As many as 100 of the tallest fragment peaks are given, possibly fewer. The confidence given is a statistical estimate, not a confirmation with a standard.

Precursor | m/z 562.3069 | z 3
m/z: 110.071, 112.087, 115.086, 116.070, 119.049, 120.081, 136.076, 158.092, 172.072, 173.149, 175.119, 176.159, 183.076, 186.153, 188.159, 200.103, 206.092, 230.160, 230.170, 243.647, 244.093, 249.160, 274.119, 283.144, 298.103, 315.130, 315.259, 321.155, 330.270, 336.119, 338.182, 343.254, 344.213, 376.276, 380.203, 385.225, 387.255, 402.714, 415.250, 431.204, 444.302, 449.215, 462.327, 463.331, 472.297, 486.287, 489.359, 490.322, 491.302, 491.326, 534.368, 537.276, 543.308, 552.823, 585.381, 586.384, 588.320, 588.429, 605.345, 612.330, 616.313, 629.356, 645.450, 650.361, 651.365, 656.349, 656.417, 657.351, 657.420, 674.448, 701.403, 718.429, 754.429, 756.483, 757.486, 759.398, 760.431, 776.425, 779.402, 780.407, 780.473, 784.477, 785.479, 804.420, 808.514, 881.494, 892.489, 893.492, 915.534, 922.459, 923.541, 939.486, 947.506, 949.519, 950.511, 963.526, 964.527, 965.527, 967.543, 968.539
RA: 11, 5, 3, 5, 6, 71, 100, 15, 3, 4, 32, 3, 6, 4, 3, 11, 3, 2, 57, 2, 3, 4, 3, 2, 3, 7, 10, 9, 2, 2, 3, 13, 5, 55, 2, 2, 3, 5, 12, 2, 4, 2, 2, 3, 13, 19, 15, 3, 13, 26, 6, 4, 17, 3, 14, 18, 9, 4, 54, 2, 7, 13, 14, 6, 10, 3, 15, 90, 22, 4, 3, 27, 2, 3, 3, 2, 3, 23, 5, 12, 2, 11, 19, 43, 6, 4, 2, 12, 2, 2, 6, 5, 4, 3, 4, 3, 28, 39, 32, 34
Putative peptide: (+229.16)-NAAGNFYINDK(+229.16) [very strong]
PTMs: a TMT 6/10/11-plex tag on the N-terminus and a TMT 6/10/11-plex tag on K11; Molecular formula: C70[13C]8H119N17[15N]2O22; Precursor mass error: +0.2 ppm; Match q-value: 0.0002; Source protein: Delta-1-pyrroline-5-carboxylate dehydrogenase, mitochondrial (Aldh4a1, Q8CHT0); Location: 498-508; Taxon: Mus musculus; Neutral mass: 1683.899 Da
Fragment annotation:
376.276,y1
491.302,y2
605.345,y3
718.429,y4
881.494,y5
344.213,b1
415.250,b2
486.287,b3
543.308,b4
657.351,b5
804.420,b6
588.320,y3-NH3
701.403,y4-NH3
387.255,a2
629.356,a5
776.425,a6
172.072,GN internal
200.103,AAG internal
120.081,imm(F)
136.076,imm(Y)
230.170,intact tag
Another precursor seems to contribute: (+229.16)-LELAQYR (2+, m/z 561.33): y1 175.119, y2 338.182, b2 472.297, y4 537.276, b3 585.381, y5 650.361, b4 656.417, y6 779.402, b5 784.477

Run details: Species sampled: Mus musculus. Experimental condition: strain: C57BL/6N; sex: male and female mixed in TMT set. Proteolysis: trypsin. The measurements used Orbitrap Exploris 240 as the mass spectrometer and HCD for fragmentation.